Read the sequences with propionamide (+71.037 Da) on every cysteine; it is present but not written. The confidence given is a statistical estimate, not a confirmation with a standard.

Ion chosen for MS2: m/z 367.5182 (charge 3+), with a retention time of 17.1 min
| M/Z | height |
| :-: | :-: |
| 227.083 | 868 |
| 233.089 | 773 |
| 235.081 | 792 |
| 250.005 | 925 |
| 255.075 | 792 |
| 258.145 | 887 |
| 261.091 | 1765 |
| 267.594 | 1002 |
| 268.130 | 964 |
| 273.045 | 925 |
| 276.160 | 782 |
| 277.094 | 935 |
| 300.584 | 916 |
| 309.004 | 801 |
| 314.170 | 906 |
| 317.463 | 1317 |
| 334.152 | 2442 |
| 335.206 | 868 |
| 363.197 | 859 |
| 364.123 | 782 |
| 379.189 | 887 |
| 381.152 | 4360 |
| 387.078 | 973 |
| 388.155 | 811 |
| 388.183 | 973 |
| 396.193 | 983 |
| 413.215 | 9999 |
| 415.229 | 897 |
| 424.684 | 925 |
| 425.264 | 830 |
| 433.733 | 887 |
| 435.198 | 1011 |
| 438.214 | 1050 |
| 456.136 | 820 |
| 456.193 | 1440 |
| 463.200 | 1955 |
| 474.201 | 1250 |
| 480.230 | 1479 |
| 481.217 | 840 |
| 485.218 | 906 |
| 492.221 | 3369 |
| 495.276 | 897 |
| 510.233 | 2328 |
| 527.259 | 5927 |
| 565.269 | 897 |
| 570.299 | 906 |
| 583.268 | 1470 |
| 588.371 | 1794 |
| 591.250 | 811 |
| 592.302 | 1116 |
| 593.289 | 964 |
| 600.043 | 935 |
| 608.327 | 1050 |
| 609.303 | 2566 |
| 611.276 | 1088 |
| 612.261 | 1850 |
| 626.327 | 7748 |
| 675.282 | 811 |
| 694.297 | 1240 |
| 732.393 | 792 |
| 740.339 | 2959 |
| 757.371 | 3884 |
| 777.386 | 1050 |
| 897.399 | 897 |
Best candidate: TLEMVNHEK
Confidence in the match: high
Also possible: -
Modifications: none; Elemental formula: C46H77N13O16S; Theoretical neutral mass: 1099.5332 Da; Mass error: -0.4 ppm; Matched intensity: 48%; Cleavages seen: 5 of 8; Source protein: Neurofilament medium polypeptide (NEFM, P07197); Organism: Homo sapiens
Assigned peaks: y2-H2O (258.145), int(EM) (261.091), y2 (276.160), y6 2+ (379.189), int(NHE) (381.152), y3-NH3 (396.193), y3 (413.215), y7-NH3 2+ (435.198), int(EMVN) (474.201), y4-NH3 (510.233), y4 (527.259), y5-H2O (608.327), y5-NH3 (609.303), y5 (626.327), y6-NH3 (740.339), y6 (757.371)

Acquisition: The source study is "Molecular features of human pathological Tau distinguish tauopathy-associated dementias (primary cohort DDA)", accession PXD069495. The sample material stems from Homo sapiens. Recorded for this sample: material: cerebral cortex; clinical group: Alzheimer disease; extract: sarkosyl-insoluble fraction. Protein cleavage by trypsin. Measured on timsTOF Pro.